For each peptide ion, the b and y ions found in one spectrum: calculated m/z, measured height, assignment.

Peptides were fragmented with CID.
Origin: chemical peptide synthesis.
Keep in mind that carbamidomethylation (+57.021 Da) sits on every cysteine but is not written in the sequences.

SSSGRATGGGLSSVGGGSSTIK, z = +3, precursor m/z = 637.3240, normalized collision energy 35
361.245 30 y3
403.224 20 y9++
446.740 20 y10++
448.277 90 y4
466.233 70 b11++
490.256 50 y11++
509.749 80 b12++
535.309 150 y5
546.263 20 b6
553.265 130 b13++
592.330 90 y6
602.799 310 b14++
603.820 250 y14++
647.311 10 b7
649.352 230 y7
659.821 50 b16++
688.332 80 b17++
704.332 10 b8
706.373 1000 y8
731.848 60 b18++
761.354 20 b9
775.364 40 b19++
805.441 110 y9
818.375 20 b10
825.888 50 b20++
868.450 30 y20++
882.430 160 b21++
892.473 160 y10
931.459 60 b11
979.505 60 y11
1018.491 30 b12
1105.523 20 b13

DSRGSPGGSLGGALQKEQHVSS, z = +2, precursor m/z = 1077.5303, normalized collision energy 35
429.209 30 y4
503.221 60 b5
557.268 10 y5
657.295 10 b7
686.310 40 y6
714.317 20 b8
799.400 20 b17++
801.349 20 b9
814.405 50 y7
826.424 10 y17++
863.429 40 b18++
898.450 10 y19++
914.433 90 b10
931.959 260 b19++
942.464 20 y8
971.454 50 b11
976.501 50 y20++
981.493 740 b20++
1020.017 1000 y21++
1025.009 240 b21++
1028.476 40 b12
1055.548 40 y9
1099.513 60 b13
1183.607 20 y11
1212.597 80 b14
1240.628 50 y12
1340.655 100 b15
1353.712 30 y13
1468.750 100 b16
1597.793 70 b17
1651.840 50 y17
1725.851 60 b18
1795.893 20 y19

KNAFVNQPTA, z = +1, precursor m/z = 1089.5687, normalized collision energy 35
416.214 20 y4
461.251 30 b4
530.257 20 y5
560.319 230 b5
629.325 50 y6
674.362 250 b6
776.394 60 y7
802.421 1000 b7
847.431 40 y8
899.473 70 b8
961.474 70 y9
1000.521 250 b9

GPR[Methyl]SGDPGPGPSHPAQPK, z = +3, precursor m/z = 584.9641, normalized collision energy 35
244.166 210 y2
270.661 20 y5++
325.198 40 b3
339.190 30 y6++
341.169 40 b7++
369.680 40 b8++
372.224 40 y3
412.230 70 b4
418.206 20 b9++
431.233 160 y8++
443.261 30 y4
446.717 110 b10++
459.743 70 y9++
469.252 80 b5
495.244 30 b11++
508.270 1000 y10++
536.780 330 y11++
538.760 40 b12++
540.314 390 y5
607.289 90 b13++
655.815 20 b14++
677.373 60 y6
681.331 110 b7
691.334 30 b15++
714.847 10 y15++
738.353 200 b8
755.363 460 b16++
764.405 40 y7
799.905 10 y16++
861.458 240 y8
892.427 70 b10
918.479 90 y9
1015.532 40 y10
1072.553 20 y11

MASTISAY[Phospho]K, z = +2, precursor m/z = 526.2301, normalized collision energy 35
203.085 250 b2
290.117 80 b3
331.151 20 y5++
381.675 70 y6++
390.142 80 y2
391.165 60 b4
425.191 120 y7++
461.180 240 y3
504.249 290 b5
548.212 1000 y4
591.281 30 b6
661.296 360 y5
662.318 60 b7
762.343 250 y6
849.375 980 y7
905.347 30 b8
920.412 230 y8

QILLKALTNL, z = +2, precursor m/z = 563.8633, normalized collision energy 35
242.150 250 b2
246.145 250 y2
347.193 500 y3
355.234 125 b3
443.292 250 y8++
498.316 1000 b9++
531.314 250 y5
659.409 750 y6
772.493 375 y7
780.534 250 b7
881.582 250 b8
885.577 625 y8
995.625 250 b9

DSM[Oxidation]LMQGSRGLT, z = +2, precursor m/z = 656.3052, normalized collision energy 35
290.171 10 y3
350.102 40 b3
446.272 50 y4
463.186 50 b4
511.723 40 b9++
533.304 40 y5
540.234 240 b10++
555.276 60 y10++
590.326 160 y6
594.226 100 b5
596.776 1000 b11++
598.792 50 y11++
718.384 130 y7
722.285 70 b6
779.306 30 b7
849.425 80 y8
866.338 30 b8
962.509 40 y9
1022.439 140 b9
1079.461 110 b10
1192.545 30 b11

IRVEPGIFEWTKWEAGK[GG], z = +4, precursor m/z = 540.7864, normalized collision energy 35
185.134 10 b3++
195.111 60 y3++
249.655 30 b4++
259.632 10 y4++
261.156 110 y1
278.149 10 y6+++
298.182 40 b5++
318.177 260 y2
326.692 50 b6++
352.672 50 y5++
369.261 130 b3
373.858 40 y8+++
383.235 740 b7++
389.214 270 y3
416.719 110 y6++
416.872 60 y9+++
456.769 240 b8++
465.895 990 y10+++
467.243 300 y7++
486.270 40 b12+++
498.303 200 b4
503.589 180 y11+++
518.257 70 y4
521.290 890 b9++
522.596 220 y12+++
548.296 60 b13+++
554.947 150 y13+++
560.283 810 y8++
591.310 420 b14+++
614.330 270 b10++
614.989 230 b15+++
624.804 560 y9++
633.997 110 b16+++
652.378 190 b6
664.854 110 b11++
683.018 110 y16+++
698.338 1000 y10++
704.336 40 y5
728.901 180 b12++
754.880 50 y11++
765.462 430 b7
783.391 50 y12++
821.941 200 b13++
832.431 50 y6
886.462 140 b14++
912.530 50 b8
921.981 20 b15++
1041.573 30 b9

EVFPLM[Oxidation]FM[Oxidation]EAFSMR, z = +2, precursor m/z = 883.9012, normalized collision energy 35
306.159 11 y2
376.187 22 b3
393.191 65 y3
473.239 22 b4
540.260 54 y4
586.324 11 b5
611.297 43 y5
696.311 1000 y11++
733.359 33 b6
740.340 76 y6
769.846 739 y12++
819.380 76 y13++
1027.463 11 b8
1034.443 109 y8
1156.505 22 b9
1181.479 120 y9
1227.542 22 b10
1294.563 22 y10
1374.611 65 b11
1391.616 130 y11
1592.683 11 b13